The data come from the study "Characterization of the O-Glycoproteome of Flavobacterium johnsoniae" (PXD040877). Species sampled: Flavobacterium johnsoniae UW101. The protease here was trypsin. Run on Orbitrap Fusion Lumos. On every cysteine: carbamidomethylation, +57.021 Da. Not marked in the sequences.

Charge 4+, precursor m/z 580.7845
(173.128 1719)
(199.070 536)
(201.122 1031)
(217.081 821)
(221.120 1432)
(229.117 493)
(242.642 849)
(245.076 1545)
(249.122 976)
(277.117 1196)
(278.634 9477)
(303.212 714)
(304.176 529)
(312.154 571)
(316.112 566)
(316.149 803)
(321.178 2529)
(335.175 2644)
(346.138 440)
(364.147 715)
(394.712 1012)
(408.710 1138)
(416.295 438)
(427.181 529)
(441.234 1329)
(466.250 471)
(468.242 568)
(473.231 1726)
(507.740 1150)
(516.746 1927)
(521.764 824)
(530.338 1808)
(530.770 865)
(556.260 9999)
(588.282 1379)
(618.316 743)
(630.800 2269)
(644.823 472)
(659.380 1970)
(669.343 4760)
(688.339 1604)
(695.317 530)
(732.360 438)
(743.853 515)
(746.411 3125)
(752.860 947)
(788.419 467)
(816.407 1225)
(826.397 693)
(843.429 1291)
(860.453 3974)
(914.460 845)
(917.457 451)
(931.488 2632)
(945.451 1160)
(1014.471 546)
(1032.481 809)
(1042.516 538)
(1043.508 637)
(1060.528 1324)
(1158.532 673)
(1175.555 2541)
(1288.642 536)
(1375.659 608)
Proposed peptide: RFHDIFESLDEANSENIRK
Estimated probability: 99%
Monoisotopic mass: 2319.1244 Da
Intensity explained: 92%
Cleavages seen: 16 of 18
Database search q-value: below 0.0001
Species: Flavobacterium johnsoniae
Observed mass: 2319.109 Da
Interpreted peaks: 173.13 int SL-CO; 199.07 int ES-H2O; 201.12 int SL; 217.08 int ES; 221.12 b3++; 229.12 int DI; 245.08 int DE; 249.12 int FE-CO; 277.12 int FE; 278.63 b4++; 303.21 y2; 304.18 b2; 316.11 int DEA; 316.15 int SLD; 335.18 b5++; 346.14 int FES-H2O; 364.15 int FES; 408.71 b6++; 416.30 y3; 441.23 b3; 466.25 y8++; 473.23 b7++; 507.74 b8-H2O++; 516.75 b8++; 521.76 y9-H2O++; 530.34 y4; 530.77 y9++; 556.26 b4; 588.28 y10++; 630.80 b10++; 644.82 y11++; 659.38 y5; 669.34 b5; 688.34 y12++; 695.32 b11++; 743.85 y13-H2O++; 746.41 y6; 752.86 y13++; 788.42 a6; 816.41 b6; 826.40 y14++; 843.43 y7-NH3; 860.45 y7; 914.46 y8-NH3; 917.46 a7; 931.49 y8; 945.45 b7; 1014.47 b8-H2O; 1032.48 b8; 1042.52 y9-H2O; 1043.51 y9-NH3; 1060.53 y9; 1158.53 y10-NH3; 1175.56 y10; 1288.64 y11